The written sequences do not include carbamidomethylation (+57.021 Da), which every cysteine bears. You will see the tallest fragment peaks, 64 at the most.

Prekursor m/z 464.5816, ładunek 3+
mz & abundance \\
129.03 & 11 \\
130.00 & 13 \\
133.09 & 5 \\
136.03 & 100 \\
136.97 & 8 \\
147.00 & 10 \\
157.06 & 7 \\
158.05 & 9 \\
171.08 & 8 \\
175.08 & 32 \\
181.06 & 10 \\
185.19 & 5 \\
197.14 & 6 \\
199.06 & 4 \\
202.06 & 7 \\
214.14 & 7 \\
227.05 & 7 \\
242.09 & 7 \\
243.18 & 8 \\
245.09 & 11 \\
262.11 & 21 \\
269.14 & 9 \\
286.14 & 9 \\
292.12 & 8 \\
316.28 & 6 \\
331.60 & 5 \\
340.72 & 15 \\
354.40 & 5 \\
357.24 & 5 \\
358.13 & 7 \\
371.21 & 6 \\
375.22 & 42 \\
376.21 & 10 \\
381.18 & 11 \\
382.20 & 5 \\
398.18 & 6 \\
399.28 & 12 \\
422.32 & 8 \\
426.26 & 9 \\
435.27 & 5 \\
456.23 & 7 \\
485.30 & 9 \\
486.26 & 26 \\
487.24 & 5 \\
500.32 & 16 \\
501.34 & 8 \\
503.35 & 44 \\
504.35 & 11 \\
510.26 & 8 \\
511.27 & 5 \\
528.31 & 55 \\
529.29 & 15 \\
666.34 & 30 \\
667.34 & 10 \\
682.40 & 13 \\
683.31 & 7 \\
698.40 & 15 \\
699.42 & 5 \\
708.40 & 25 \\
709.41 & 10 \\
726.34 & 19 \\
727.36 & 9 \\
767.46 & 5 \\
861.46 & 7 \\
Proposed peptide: ERLEPTYQLSR 99%
PTMs: none
Calculated monoisotopic mass: 1390.7205 Da
Precursor mass error: +1.8 ppm
Explained intensity: 69%
Bond coverage: 9 of 10
Observed mass: 1390.723 Da
Fragment matches: 136.03 = Imm-Y | 528.31 = b4 | 503.35 = y4 | 375.22 = y3 | 175.08 = y1 | 666.34 = y5 | 486.26 = y4-17 | 708.40 = b6-18 | 262.11 = y2 | 726.34 = b6 | 500.32 = a4 or b8-18^2 | 529.29 = b4 iso1 | 399.28 = b3 | 245.09 = y2-17 | 504.35 = y4 iso1 | 381.18 = b3-18 | 376.21 = y3 iso1 | 667.34 = y5 iso1 | 709.41 = b6-18 iso1 | 286.14 = b2 | 269.14 = b2-17 | 158.05 = y1-17 | 485.30 = y4-18 | 727.36 = b6 iso1 | 510.26 = b4-18 | 157.06 = y1-18 | 371.21 = a3 | 767.46 = y6 | 487.24 = y4-17 iso1 | 357.24 = y3-18

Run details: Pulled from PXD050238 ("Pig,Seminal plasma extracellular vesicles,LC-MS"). The sample analysed here came from Sus scrofa domesticus. Sample conditions: strain: Yorkshire; material: seminal plasma extracellular vesicles; extract: ultracentrifugation-isolated vesicles, urea lysis, FASP trypsin digest. Enzyme: trypsin. MS2 spectra: HCD, acquired on Orbitrap Fusion. Fragments were measured at unit resolution, so match them within 0.5 m/z.